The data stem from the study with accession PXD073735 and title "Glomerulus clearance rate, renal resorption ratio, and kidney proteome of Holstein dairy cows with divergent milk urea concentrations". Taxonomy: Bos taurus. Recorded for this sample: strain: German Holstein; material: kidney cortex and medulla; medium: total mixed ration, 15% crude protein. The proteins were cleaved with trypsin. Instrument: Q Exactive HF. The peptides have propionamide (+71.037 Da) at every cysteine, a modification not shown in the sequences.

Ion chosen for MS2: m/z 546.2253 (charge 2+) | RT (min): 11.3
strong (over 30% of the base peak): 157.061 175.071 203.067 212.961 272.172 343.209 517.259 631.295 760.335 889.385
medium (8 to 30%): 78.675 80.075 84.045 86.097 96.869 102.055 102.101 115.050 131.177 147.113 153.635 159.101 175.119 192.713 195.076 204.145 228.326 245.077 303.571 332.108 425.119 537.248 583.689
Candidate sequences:
  SDEENCAPR | near certain, 99%
Elemental formula: C41H66N14O19S; Theoretical neutral mass: 1090.4349 Da; Error: +1.0 ppm; Intensity explained: 61%; Backbone bonds with an ion: 7 of 8; Observed mass: 1090.436 Da
Assigned peaks:
y1+	175.12
y2+	272.17
y3+	343.21
y4+	517.26
y5+	631.30
y6+	760.34
y7+	889.39
b2+	203.07
b3+	332.11
a2+	175.07
internal-DE	245.08
imm(E-H2O)	84.05
imm(E)	102.06